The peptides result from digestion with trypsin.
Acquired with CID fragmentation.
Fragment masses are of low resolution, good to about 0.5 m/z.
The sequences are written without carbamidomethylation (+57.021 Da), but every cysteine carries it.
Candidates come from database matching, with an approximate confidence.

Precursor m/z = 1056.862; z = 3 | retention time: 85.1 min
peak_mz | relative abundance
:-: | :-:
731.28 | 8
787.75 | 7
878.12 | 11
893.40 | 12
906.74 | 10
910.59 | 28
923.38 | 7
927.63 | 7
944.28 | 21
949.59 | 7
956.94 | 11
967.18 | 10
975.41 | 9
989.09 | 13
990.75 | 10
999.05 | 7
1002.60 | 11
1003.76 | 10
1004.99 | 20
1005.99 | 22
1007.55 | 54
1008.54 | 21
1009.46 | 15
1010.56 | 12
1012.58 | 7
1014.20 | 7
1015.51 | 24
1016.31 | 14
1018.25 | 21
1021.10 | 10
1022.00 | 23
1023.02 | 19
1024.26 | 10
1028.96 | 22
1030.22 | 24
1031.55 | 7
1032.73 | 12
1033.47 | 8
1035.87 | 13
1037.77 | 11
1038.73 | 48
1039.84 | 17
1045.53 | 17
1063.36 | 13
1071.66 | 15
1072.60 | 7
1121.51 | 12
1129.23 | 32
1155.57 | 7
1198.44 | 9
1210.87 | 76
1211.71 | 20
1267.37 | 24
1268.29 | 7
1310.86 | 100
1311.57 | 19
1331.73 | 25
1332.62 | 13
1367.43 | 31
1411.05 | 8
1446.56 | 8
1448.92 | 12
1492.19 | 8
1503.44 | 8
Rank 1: QGSYLSIYDQPASALKDPIIDMINSSVDK, probability 99%
Chemical formula: C139H222N34O48S | Theoretical neutral mass: 3167.5696 Da | Precursor neutral mass: 3167.564 Da | Residues the ladder does not order: P11-A12, S13-L15, P18-I19, I20-D21, M22-K29
Assignments: 731.28 b7-18 | 787.75 y14^2+ | 893.40 y8 | 910.59 b17-18^2+ | 923.38 y17^2+ | 1007.55 y19^2+ | 1014.20 y28^3+ | 1071.66 y20^2+ | 1121.51 y10 | 1129.23 y21^2+ | 1155.57 b10 | 1210.87 y22^2+ | 1267.37 y23^2+ | 1310.86 y24^2+ | 1331.73 y12 | 1332.62 y12 iso1 | 1367.43 y25^2+ | 1446.56 y13 | 1448.92 y26^2+ | 1492.19 y27^2+